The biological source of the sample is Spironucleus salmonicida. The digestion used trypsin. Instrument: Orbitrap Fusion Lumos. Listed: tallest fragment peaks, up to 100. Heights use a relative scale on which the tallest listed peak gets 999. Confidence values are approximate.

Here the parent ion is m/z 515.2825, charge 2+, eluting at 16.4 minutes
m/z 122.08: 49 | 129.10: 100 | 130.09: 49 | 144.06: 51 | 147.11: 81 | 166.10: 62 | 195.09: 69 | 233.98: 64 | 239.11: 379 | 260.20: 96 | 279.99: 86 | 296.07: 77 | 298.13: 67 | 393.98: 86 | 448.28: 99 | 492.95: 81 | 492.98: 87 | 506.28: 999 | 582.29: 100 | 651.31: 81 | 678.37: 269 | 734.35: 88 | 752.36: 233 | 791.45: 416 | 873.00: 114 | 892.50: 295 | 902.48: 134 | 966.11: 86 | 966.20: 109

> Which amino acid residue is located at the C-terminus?
Lysine (K).

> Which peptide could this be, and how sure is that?
HTITESTLK (prob. 99%)

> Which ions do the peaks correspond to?
y1-H2O+ 129.10
y1-NH3+ 130.09
y1+ 147.11
b2+ 239.11
y2+ 260.20
y4+ 448.28
p-H2O++ 506.28
b5+ 582.29
b6-H2O+ 651.31
y6+ 678.37
b7-H2O+ 752.36
y7+ 791.45
y8+ 892.50

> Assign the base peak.
The ion p-H2O++ accounts for m/z 506.28: the whole peptide after loss of water.

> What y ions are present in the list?
y1, y2, y4, y6, y7 and y8.

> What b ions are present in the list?
b2 and b5.